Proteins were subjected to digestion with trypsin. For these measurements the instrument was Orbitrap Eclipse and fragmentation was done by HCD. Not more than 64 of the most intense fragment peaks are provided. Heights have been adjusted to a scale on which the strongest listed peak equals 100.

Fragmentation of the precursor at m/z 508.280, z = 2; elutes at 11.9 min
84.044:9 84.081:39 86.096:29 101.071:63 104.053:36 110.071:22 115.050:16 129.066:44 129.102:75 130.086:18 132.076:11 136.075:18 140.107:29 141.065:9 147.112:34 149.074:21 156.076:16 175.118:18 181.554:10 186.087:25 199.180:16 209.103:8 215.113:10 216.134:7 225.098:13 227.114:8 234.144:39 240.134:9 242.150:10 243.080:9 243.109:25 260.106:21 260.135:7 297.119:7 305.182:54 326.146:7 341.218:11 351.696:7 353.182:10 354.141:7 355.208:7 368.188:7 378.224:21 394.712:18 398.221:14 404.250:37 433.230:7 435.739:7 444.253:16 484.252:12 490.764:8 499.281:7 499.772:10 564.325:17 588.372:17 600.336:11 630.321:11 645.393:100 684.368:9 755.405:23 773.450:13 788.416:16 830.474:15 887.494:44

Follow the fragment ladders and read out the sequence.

Converting the precursor at m/z 508.280 (2+) to neutral mass gives 1014.545 Da.

y ions, from the C-terminus, starting at water plus a proton (19.018):
y1 147.112: +128.094 = K
y2 234.144: +87.032 = S
y3 305.182: +71.038 = A
y4 404.250: +99.068 = V
y(n) 588.372: +184.122 = tentatively A + L/I, order unknown
y(n) 645.393: +57.021 = G
y(n) 773.450: +128.057 = Q
y(n) 830.474: +57.024 = G
y(n) 887.494: +57.020 = G
Beyond the last y ion, up to the whole peptide (MH+): 128.06 = tentatively Q, or A + G, order unknown

From a start of one proton (1.007), the b ions read from the N-terminal end:
b(n) 129.066: +128.059 = tentatively Q, or A + G, order unknown
b(n) 186.087: +57.021 = G
b(n) 243.109: +57.022 = G

That gives <128.059>GGQG<184.122>VASK; these steps do not settle the rest.

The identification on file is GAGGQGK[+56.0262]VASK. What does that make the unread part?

GA weighs 128.059, for the gap of 128.059.
K[+56.0262] weighs 184.121, for the gap of 184.122.
Its calculated mass is 1014.546 Da, and the precursor gives 1014.545.

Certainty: very likely
Peaks accounted for: {"immonium Q-NH3": 84.044, "immonium K-NH3": 84.081, "a2": 101.071, "internal-GG": 115.050, "b2": 129.066, "y1-H2O": 129.102, "y1-NH3": 130.086, "y1": 147.112, "b3": 186.087, "a4": 215.113, "y2-H2O": 216.134, "b4-H2O": 225.098, "y2": 234.144, "internal-GK[+56.0262]": 242.150, "b4": 243.109, "y3": 305.182, "internal-GK[+56.0262]V": 341.218, "b5-NH3": 354.141, "y7-H2O++": 378.224, "y4": 404.250, "y9-NH3++": 435.739, "y9++": 444.253, "y5": 588.372, "y6": 645.393, "y7": 773.450, "y8": 830.474, "y9": 887.494}